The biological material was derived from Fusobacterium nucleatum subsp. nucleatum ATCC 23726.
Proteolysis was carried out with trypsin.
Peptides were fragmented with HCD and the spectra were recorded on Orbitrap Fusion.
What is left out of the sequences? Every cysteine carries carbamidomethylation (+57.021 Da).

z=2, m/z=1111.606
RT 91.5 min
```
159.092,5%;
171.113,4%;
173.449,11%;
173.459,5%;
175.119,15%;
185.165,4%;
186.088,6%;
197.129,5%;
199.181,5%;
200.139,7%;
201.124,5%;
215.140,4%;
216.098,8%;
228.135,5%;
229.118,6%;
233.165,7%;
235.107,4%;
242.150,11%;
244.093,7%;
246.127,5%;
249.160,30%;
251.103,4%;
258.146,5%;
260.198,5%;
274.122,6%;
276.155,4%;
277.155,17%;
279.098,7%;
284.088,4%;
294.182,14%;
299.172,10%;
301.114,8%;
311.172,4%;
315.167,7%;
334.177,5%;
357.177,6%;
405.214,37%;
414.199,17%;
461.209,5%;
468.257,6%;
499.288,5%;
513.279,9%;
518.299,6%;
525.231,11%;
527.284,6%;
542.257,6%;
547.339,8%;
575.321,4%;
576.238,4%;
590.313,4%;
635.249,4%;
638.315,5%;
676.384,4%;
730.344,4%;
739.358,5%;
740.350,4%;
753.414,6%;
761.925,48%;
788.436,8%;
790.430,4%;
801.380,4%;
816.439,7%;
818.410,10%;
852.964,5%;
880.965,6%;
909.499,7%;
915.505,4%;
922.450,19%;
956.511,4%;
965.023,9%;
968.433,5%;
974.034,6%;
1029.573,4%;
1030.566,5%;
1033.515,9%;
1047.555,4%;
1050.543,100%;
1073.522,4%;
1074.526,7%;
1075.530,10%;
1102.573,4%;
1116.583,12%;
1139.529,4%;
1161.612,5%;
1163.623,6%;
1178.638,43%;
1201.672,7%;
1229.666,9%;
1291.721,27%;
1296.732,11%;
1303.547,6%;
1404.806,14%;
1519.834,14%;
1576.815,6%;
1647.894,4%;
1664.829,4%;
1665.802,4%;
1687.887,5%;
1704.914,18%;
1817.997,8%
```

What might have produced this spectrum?
YIQLGQDIIKPYNEMIRK
ID confidence: 99%

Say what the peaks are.
* 1050.54 = y8
* 1178.64 = y9
* 405.21 = b3
* 249.16 = a2
* 1291.72 = y10
* 1704.91 = y14
* 277.16 = b2
* 414.20 = internal LGQD
* 1404.81 = y11
* 1519.83 = y12
* 242.15 = internal IQ
* 818.41 = b7
* 299.17 = internal QLG
* 1033.52 = y8-NH3
* 965.02 = y16-NH3 2+
* 547.34 = y4
* 1818.00 = y15
* 301.11 = internal GQD
* 216.10 = internal QD-CO
* 909.50 = y15 2+
* 244.09 = internal QD
* 357.18 = internal QDI
* 518.30 = b4
* 186.09 = internal GQ
* 229.12 = internal DI
* 852.96 = y14 2+
* 1161.61 = y9-NH3
* 201.12 = internal DI-CO
* 1687.89 = y14-NH3
* 635.25 = internal PYNEM
* 676.38 = y5
* 1647.89 = y13
* 801.38 = b7-NH3
* 171.11 = internal LG
* 790.43 = y6
* 575.32 = b5

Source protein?
Autotransporter beta-domain protein (HMPREF0397_1283, D5RDJ8), residues 1940 to 1957.

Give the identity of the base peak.
Assignment for m/z 1050.543: y8, i.e. the last 8 residues (PYNEMIRK), charge 1+.